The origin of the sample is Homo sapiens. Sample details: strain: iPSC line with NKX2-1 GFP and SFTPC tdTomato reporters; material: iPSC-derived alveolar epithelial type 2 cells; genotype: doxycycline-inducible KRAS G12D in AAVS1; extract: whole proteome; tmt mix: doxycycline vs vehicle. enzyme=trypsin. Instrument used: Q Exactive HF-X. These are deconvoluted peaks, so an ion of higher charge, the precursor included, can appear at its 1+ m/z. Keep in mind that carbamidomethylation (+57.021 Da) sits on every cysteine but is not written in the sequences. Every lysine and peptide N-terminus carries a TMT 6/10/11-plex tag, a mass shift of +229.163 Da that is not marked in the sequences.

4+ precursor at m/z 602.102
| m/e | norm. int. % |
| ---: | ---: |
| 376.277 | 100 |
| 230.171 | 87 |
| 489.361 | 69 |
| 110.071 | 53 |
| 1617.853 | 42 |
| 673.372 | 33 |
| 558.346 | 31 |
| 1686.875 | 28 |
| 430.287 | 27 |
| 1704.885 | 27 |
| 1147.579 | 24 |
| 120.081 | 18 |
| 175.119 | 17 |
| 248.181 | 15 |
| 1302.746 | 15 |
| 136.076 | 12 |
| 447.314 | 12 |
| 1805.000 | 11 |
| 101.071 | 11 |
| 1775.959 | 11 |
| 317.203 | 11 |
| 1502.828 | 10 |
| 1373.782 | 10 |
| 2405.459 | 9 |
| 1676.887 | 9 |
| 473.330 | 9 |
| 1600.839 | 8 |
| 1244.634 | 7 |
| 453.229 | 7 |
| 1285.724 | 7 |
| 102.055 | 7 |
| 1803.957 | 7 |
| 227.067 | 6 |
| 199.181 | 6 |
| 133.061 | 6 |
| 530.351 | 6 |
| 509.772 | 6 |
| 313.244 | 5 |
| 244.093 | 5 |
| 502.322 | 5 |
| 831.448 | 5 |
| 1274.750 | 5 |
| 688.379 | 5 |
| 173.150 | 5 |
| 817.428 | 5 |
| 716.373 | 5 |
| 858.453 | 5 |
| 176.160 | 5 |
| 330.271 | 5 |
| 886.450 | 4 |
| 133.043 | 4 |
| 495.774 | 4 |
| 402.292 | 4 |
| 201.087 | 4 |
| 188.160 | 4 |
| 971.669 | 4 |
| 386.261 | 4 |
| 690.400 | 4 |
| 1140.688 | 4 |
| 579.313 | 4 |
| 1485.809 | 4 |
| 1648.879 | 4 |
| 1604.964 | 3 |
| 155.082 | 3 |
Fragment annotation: 101.071 Imm-Q; 102.055 Imm-E; 201.087 int AE; 230.171 whole tag; 244.093 int QD; 317.203 b1; 376.277 y1; 386.261 y5-NH3²⁺; 402.292 a2; 430.287 b2; 489.361 y2; 502.322 int GSK; 530.351 a3; 558.346 b3; 673.372 b4; 858.453 b6; 1274.750 a8; 1285.724 b8-NH3; 1302.746 b8; 1373.782 b9; 1485.809 b10-NH3; 1502.828 b10; 1600.839 b11-NH3; 1604.964 y11; 1617.853 b11; 1676.887 a12; 1686.875 b12-H2O; 1704.885 b12; 1775.959 a13; 1803.957 b13
Top hit: SLQDQGSKAEDSVLLK (confident)
Modified residues: only the fixed ones; Elemental formula: C96[13C]12H184N23[15N]3O34; Calculated mass: 2404.3782 Da; Share of listed intensity explained: 67%; Cleavages seen: 14 of 15; From protein: Protein Hook homolog 3 (HOOK3, Q86VS8); Taxon: Homo sapiens